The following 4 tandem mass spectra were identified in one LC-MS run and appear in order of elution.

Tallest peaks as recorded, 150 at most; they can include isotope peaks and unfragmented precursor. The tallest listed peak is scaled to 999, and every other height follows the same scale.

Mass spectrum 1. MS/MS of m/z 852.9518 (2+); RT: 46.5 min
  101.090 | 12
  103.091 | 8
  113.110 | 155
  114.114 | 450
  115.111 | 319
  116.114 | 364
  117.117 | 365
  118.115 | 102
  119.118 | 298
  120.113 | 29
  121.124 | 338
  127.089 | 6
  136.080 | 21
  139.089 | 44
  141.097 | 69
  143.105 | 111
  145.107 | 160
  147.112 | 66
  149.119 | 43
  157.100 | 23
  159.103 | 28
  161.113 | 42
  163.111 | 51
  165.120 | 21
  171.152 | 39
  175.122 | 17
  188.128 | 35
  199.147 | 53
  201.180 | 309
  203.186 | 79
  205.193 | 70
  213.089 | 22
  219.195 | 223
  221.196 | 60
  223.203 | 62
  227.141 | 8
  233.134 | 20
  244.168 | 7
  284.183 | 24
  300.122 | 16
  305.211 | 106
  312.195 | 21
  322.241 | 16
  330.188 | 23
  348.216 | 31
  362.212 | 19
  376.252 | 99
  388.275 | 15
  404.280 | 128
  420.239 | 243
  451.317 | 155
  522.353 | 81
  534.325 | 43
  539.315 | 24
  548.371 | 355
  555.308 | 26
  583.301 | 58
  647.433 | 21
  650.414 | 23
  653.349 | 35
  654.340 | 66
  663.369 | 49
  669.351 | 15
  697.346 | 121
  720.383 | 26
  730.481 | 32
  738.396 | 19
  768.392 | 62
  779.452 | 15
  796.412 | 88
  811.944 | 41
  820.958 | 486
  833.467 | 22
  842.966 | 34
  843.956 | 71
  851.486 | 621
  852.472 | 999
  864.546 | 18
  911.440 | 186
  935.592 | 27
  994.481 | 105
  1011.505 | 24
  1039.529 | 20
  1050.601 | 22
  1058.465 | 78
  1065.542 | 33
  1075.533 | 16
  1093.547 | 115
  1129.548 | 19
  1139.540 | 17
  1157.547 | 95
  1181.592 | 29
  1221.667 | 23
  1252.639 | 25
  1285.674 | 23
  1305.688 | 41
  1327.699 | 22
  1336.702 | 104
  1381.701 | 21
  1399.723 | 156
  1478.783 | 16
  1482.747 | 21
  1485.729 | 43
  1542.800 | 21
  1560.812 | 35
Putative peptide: [iTRAQ8plex]-DYNVDM[Oxidation]VPK[iTRAQ8plex]
Reliability: 90%
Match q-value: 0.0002
Residues whose order the peaks leave open: none
Peak annotations: 113.110: reporter ion; 114.114: reporter ion; 115.111: reporter ion; 116.114: reporter ion; 117.117: reporter ion; 118.115: reporter ion; 119.118: reporter ion; 120.113: reporter ion; 305.211: whole tag; 420.239: b1; 451.317: y1; 548.371: y2; 555.308: a2; 583.301: b2; 647.433: y3; 669.351: a3; 697.346: b3; 796.412: b4; 820.958: p-64^2+; 843.956: p-18^2+; 911.440: b5; 994.481: b6-64; 1058.465: b6; 1093.547: b7-64; 1129.548: a7; 1139.540: b7-18; 1157.547: b7; 1285.674: y8

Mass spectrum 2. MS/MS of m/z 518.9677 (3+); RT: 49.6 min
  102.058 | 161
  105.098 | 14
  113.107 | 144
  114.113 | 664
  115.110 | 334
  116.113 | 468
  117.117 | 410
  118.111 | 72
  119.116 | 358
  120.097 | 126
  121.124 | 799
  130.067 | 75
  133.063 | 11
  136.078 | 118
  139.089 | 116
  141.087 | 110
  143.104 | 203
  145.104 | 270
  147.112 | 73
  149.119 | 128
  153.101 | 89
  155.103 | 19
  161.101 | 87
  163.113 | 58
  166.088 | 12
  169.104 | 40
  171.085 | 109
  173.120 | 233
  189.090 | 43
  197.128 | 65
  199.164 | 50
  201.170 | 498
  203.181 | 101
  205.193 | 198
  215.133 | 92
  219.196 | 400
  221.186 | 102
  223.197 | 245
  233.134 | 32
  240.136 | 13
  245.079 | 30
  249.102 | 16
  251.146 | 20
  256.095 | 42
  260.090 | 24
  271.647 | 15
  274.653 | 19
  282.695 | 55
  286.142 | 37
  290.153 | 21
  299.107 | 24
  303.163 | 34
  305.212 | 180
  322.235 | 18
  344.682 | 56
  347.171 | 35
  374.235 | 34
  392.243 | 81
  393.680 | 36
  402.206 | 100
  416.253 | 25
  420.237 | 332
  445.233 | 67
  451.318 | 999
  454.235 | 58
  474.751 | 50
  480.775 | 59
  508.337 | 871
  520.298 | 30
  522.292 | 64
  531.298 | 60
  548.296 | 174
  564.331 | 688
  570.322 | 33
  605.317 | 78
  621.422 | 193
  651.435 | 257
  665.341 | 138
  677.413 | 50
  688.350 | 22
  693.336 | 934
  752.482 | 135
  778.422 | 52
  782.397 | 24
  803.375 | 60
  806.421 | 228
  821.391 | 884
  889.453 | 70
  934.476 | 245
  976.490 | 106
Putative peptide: [iTRAQ8plex]-DQGTDLLGK[iTRAQ8plex]
Reliability: 99%
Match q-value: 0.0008
Residues whose order the peaks leave open: T4-D5
Peak annotations: 113.107: reporter ion; 114.113: reporter ion; 115.110: reporter ion; 116.113: reporter ion; 117.117: reporter ion; 118.111: reporter ion; 119.116: reporter ion; 305.212: whole tag; 392.243: a1; 420.237: b1; 451.318: y1; 508.337: y2; 548.296: b2; 605.317: b3; 621.422: y3; 688.350: b4-18; 803.375: b5-18; 821.391: b5; 934.476: b6

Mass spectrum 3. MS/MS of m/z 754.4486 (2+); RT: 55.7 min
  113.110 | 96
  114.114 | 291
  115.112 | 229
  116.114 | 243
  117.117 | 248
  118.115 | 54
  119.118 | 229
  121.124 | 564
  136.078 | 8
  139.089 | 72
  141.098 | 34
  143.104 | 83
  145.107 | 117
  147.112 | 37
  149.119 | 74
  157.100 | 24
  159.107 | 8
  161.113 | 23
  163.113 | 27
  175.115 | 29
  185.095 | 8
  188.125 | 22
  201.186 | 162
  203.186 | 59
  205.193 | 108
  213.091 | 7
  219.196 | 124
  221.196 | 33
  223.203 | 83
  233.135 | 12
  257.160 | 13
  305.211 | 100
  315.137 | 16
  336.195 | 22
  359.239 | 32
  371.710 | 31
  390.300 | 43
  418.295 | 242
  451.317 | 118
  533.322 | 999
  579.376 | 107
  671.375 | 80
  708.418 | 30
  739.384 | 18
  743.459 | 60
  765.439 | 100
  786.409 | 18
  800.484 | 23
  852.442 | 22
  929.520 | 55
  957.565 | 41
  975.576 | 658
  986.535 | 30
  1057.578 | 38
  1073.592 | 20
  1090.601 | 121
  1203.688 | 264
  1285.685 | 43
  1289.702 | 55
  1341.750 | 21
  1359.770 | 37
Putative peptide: [iTRAQ8plex]-LDPLGEGAK[iTRAQ8plex]
Reliability: 95%
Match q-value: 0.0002
Residues whose order the peaks leave open: P3-L4
Peak annotations: 113.110: reporter ion; 114.114: reporter ion; 115.112: reporter ion; 116.114: reporter ion; 117.117: reporter ion; 118.115: reporter ion; 119.118: reporter ion; 305.211: whole tag; 390.300: a1; 418.295: b1; 451.317: y1; 533.322: b2; 579.376: y3; 708.418: y4; 743.459: b4; 765.439: y5; 800.484: b5; 929.520: b6; 957.565: y7-18; 975.576: y7; 986.535: b7; 1057.578: b8; 1090.601: y8

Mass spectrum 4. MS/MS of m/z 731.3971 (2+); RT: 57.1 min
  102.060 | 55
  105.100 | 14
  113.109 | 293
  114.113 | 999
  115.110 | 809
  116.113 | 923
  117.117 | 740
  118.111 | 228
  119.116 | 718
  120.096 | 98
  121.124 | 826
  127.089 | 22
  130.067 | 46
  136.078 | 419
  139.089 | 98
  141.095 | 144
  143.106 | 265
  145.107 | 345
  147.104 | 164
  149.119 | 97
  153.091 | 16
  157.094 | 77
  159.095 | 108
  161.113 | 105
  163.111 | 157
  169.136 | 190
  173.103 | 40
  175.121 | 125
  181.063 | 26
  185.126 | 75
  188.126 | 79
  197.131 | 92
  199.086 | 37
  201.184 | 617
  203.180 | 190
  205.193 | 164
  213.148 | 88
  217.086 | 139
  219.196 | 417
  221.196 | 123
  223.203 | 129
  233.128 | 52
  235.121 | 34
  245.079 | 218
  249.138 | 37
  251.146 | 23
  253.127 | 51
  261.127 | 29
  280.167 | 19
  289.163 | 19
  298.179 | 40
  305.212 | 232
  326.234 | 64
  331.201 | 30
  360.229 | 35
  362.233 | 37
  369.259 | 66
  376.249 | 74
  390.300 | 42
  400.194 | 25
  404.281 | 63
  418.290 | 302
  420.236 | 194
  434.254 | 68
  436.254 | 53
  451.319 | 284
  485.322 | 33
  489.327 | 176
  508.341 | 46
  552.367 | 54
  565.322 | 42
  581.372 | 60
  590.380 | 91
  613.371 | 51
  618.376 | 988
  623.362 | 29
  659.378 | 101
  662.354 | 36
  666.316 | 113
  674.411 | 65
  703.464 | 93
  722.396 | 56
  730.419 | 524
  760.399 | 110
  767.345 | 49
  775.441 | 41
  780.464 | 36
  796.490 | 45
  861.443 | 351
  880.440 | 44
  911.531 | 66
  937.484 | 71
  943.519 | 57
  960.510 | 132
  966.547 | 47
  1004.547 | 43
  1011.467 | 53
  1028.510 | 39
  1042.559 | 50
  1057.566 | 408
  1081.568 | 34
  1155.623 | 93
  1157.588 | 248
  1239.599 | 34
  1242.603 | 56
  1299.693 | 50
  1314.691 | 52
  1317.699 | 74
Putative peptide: [iTRAQ8plex]-DMDTLMK[iTRAQ8plex]
Reliability: 90%
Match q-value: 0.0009
Residues whose order the peaks leave open: none
Peak annotations: 113.109: reporter ion; 114.113: reporter ion; 115.110: reporter ion; 116.113: reporter ion; 117.117: reporter ion; 118.111: reporter ion; 119.116: reporter ion; 305.212: whole tag; 420.236: b1; 451.319: y1; 565.322: y2-17; 666.316: b3; 722.396: p-18^2+; 767.345: b4; 796.490: y4; 880.440: b5; 911.531: y5; 1011.467: b6; 1042.559: y6

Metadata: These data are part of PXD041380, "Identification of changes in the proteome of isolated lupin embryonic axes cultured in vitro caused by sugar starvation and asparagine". Species in the dataset: Lupinus albus and Lupinus mutabilis. Axes ground in liquid nitrogen, Tris buffer extraction, TCA/acetone precipitation, FASP digestion, iTRAQ 8plex labelling, pooled, high-pH reversed-phase fractionation (25 fractions), LC-MS/MS on Q Exactive. Sample conditions: material: embryonic axes; time: 96 h in vitro culture; medium: Heller medium. Digested with trypsin. What were the spectra measured on? Q Exactive.